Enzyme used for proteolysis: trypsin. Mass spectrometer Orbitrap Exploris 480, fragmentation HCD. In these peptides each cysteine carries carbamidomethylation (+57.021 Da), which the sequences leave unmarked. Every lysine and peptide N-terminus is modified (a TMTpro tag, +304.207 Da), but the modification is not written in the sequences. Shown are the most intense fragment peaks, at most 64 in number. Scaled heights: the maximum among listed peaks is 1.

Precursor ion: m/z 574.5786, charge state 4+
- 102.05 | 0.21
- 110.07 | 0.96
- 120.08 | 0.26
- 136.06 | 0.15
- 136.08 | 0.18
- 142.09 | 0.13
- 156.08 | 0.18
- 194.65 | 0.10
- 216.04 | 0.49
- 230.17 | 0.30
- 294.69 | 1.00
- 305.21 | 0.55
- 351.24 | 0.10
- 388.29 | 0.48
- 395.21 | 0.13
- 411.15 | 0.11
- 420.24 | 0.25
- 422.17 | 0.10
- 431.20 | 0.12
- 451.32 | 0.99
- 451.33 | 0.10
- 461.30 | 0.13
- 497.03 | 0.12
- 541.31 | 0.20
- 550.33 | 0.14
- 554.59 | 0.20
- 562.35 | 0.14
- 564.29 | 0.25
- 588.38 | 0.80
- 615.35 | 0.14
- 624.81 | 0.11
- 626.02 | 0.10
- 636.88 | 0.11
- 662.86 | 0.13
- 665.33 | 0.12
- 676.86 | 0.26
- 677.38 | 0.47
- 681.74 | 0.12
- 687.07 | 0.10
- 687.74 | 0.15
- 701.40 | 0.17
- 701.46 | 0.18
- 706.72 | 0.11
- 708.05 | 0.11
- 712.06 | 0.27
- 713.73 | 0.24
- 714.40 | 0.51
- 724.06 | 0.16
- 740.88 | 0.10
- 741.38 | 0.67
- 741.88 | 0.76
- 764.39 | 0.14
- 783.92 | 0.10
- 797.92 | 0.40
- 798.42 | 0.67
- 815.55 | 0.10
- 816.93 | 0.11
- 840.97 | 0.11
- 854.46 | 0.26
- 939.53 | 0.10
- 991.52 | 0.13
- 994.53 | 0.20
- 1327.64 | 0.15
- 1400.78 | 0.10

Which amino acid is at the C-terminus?
Residue: lysine (K).

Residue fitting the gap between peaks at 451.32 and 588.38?
The spacing of 137.06 matches histidine (H), whose residue mass is 137.06.

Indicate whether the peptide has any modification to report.
Yes. The peptide carries the following: phosphorylation on Y5.

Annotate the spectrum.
{"451.32": "y1 +K", "588.38": "y2 +H", "294.69": "y2^2", "701.46": "y3 +L", "351.24": "y3^2", "626.02": "y10^3", "420.24": "b1 +D", "564.29": "b3 +SG", "677.38": "b4 +L", "676.86": "b6^2 +Y[Phospho]K", "741.38": "b7^2 +E", "797.92": "b8^2 +L", "854.46": "b9^2 +L", "562.35": "int(KE)", "102.05": "imm E", "110.07": "imm H", "136.08": "imm Y", "216.04": "imm Y(ph)", "305.21": "tag ion", "741.88": "b7^2 iso1", "798.42": "b8^2 iso1"}

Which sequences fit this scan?
  DSGLY[Phospho]KELLHK 0.99

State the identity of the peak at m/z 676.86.
The ion b6^2 accounts for m/z 676.86: the first 6 residues (DSGLYK), charge 2+.

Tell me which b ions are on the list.
b1, b3, b4, b6, b7, b8 and b9.

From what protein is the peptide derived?
Sodium-dependent phosphate transporter 1 (SLC20A1, Q8WUM9), residues 384 to 394.

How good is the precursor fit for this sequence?
Theoretical m/z 574.5787; mass error -0.2 ppm.